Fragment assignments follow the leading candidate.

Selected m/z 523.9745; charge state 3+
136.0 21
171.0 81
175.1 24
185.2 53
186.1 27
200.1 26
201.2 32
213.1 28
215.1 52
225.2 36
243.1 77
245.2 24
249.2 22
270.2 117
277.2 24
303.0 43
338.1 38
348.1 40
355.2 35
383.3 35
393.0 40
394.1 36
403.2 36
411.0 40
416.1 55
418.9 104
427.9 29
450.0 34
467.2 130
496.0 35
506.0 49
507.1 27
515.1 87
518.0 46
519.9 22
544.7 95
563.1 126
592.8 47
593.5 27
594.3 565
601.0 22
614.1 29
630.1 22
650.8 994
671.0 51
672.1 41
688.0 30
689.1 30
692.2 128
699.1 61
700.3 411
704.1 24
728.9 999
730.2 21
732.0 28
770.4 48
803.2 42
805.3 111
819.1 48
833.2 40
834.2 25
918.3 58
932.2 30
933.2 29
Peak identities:
y3 +PFR 418.9
y4 +S 506.0
y8 932.2
y9++ +R 544.7
y10++ +V 594.3
y11++ +I 650.8
y12++ +V 700.3
y13++ +G 728.9
b2 +LG 171.0
b3 +V 270.2
y6-H2O 704.1
y12+++ or y8++ 467.2
Plausible peptides: {"LGVIVRPIESSPFR": "confident"}
Chemical formula: C72H120N20O19
Cleavages seen: 8 of 13
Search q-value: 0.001

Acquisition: Peptides were produced with trypsin as the protease. Instrument: Orbitrap Fusion Lumos (fragmentation by HCD). Fragments were measured at unit resolution, so match them within 0.5 m/z.